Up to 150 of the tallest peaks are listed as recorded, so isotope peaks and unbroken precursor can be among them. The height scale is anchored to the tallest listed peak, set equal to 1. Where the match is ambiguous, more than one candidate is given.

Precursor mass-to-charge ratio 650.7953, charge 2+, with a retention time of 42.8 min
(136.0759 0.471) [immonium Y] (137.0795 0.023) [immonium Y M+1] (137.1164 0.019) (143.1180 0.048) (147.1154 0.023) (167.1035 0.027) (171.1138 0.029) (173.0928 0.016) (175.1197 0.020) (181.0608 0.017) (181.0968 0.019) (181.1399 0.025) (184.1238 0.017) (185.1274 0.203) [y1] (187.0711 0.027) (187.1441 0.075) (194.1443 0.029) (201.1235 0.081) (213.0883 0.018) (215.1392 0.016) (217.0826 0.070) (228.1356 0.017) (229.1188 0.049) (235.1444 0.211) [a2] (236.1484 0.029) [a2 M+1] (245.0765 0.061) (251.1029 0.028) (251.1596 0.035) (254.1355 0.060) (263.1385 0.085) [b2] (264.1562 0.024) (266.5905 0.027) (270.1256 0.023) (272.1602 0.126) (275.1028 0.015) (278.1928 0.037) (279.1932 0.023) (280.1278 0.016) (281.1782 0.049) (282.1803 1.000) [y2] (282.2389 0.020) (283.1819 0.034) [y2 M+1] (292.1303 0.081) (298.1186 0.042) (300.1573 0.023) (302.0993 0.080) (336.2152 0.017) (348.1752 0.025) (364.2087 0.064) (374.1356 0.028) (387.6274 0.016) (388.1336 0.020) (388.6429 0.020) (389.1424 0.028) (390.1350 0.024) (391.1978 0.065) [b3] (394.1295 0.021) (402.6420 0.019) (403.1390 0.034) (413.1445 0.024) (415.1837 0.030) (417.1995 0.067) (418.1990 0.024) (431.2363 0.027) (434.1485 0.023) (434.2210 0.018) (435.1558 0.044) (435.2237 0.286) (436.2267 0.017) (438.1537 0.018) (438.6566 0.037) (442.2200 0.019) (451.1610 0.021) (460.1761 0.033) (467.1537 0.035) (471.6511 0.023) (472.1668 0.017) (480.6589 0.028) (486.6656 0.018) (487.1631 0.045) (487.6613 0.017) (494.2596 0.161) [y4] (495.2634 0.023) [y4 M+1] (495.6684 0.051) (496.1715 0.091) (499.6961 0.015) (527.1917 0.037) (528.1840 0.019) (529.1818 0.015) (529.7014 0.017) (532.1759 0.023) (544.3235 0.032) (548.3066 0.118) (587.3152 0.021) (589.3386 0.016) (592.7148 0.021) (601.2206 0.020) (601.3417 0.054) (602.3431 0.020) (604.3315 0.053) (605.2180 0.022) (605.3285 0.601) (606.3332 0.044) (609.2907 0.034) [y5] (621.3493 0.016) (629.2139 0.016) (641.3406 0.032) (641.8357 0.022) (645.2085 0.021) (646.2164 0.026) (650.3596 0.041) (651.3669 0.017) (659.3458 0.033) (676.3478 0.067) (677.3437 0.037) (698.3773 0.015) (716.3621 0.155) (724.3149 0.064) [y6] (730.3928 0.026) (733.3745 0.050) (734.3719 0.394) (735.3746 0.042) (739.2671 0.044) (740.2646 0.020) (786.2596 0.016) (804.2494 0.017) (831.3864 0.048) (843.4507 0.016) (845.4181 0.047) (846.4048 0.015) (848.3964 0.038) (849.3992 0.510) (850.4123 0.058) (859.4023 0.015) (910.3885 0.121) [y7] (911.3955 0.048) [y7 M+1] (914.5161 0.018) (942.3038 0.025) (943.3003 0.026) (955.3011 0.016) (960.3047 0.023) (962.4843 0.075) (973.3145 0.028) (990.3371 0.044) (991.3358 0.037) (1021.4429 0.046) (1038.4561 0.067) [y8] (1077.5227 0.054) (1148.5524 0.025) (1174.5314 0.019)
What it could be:
* VYQWDDPDPR[Label:13C(6)15N(4)]: firm, 99%
PTMs: a heavy SILAC label on R10
Chemical formula: C52[13C]6H79N11[15N]4O19
Theoretical neutral mass: 1299.5759 Da
Explained intensity: 30%
Bonds covered: 7 of 9
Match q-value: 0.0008
From protein: Fatty acid synthase (FASN, P49327)
Protein positions: 958-967
Protein's organism: Homo sapiens
Order not fixed by the main ion series: V1-Y2, P7-D8

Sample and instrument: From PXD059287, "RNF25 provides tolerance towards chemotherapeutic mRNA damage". Species sampled: Homo sapiens. Recorded for this sample: strain: HAP1; material: cells; dose: 5 µM; time: 4 hours; extract: diGly (ubiquitin remnant) peptide enrichment. The proteins were cleaved with trypsin. Spectra were acquired by HCD fragmentation; the instrument was Q Exactive Plus.